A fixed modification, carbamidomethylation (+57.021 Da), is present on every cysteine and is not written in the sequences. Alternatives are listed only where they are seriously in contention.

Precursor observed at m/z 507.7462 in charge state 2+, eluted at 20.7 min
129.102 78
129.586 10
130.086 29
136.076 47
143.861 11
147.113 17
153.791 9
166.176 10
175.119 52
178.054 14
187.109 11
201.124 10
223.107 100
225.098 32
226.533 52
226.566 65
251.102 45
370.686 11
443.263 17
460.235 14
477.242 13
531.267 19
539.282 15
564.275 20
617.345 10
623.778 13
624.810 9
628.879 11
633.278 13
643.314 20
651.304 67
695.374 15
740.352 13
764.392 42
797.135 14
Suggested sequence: SYLSSGSTGR
Match confidence: 99%
Alternative assignments: none found
Modifications: none; Monoisotopic mass: 1013.4778 Da; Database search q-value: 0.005; Source protein: FAD-binding oxidoreductase (CBS1_01665, A0ABX5QR44); Location: 39-48; Precursor neutral mass: 1013.478 Da
Peak labels:
ion	m/z
Imm-Y	136.076
y(1)	175.119
int. LS	201.124
a(2)	223.107
b(2)	251.102
y(5)	477.242
y(6)	564.275
y(7)	651.304
y(8)	764.392

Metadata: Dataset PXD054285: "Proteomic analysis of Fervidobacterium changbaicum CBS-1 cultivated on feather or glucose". Sampled organism(s): Fervidobacterium changbaicum. Sample details: strain: CBS-1; genome: CP026721. Digestion of the proteins employed trypsin. MS instrument: Orbitrap Exploris 480.